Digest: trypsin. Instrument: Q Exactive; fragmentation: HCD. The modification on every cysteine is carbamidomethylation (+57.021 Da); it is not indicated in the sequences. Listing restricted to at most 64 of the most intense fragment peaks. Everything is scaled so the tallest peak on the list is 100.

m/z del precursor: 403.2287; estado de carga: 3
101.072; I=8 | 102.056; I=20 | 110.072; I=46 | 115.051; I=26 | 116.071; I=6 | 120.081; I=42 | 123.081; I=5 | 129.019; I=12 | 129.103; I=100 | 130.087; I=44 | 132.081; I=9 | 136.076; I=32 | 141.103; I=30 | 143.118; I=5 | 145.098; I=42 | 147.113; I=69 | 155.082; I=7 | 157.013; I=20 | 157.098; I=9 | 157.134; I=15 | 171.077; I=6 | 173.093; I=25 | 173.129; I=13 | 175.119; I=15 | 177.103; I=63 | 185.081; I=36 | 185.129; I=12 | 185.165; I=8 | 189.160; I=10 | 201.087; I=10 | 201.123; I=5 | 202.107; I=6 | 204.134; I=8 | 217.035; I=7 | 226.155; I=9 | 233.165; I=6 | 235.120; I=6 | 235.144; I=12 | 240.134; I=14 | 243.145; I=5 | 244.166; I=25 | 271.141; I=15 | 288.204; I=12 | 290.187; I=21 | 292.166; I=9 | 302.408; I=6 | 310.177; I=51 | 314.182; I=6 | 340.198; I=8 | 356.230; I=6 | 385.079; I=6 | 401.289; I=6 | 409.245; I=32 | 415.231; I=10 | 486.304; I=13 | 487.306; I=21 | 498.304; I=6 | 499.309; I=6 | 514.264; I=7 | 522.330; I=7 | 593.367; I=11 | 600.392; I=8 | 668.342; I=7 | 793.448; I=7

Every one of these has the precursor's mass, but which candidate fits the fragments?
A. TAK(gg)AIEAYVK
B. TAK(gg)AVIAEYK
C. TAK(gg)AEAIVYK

The answer is C, TAK(gg)AEAIVYK. Matched b and y ions per candidate: 5 for A, 5 for B and 8 for C.

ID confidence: almost certain, 99%
Ion assignments: 102.06 -> E immonium, 129.10 -> y1-H2O, 130.09 -> y1-NH3, 136.08 -> Y immonium, 145.10 -> a2, 147.11 -> y1, 155.08 -> b2-H2O, 173.09 -> b2, 292.17 -> y2-H2O, 310.18 -> y2, 409.25 -> y3, 415.23 -> b3, 514.26 -> int AK(gg)AE, 522.33 -> y4, 593.37 -> y5, 668.34 -> b6-H2O, 793.45 -> y7